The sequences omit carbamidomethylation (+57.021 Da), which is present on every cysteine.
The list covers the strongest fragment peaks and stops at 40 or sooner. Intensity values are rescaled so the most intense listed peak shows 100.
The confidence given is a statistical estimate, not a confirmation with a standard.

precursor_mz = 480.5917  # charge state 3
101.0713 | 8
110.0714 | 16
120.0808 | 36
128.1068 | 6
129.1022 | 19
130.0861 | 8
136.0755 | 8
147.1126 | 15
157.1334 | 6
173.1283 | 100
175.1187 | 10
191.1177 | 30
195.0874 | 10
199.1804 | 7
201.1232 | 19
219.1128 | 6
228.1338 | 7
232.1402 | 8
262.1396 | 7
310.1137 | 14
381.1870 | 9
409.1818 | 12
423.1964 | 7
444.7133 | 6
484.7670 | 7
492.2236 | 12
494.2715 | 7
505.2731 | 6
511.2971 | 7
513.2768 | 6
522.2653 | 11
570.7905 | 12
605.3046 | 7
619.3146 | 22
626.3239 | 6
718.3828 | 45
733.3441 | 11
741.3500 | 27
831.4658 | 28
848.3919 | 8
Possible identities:
* TVVDGHIVNTTAGR: firm
Mods: none
Intensity explained: 54%
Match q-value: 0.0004
Order not fixed by the main ion series: T1-V2, T10-A12
Identified fragments:
175.1187	y1
232.1402	y2
505.2731	y5
619.3146	y6
718.3828	y7
831.4658	y8
484.7670	y9 2+
513.2768	y10 2+
570.7905	y11 2+
201.1232	b2
173.1283	a2
195.0874	int. GH
310.1137	int. DGH
409.1818	int. VDGH
423.1964	int. DGHI
110.0714	imm H

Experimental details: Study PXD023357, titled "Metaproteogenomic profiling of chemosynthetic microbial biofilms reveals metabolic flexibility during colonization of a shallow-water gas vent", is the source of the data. Sample details: organism: microbial mat metagenome (Epsilon- and Gammaproteobacteria); material: filamentous microbial biofilm; setting: shallow-water marine gas vent, about 3 m depth; extract: total protein, Laemmli buffer and urea, in-gel trypsin digest; method: label-free nanoLC-MS/MS, C18, Q Exactive HF, data-dependent acquisition. Cleavage enzyme: trypsin.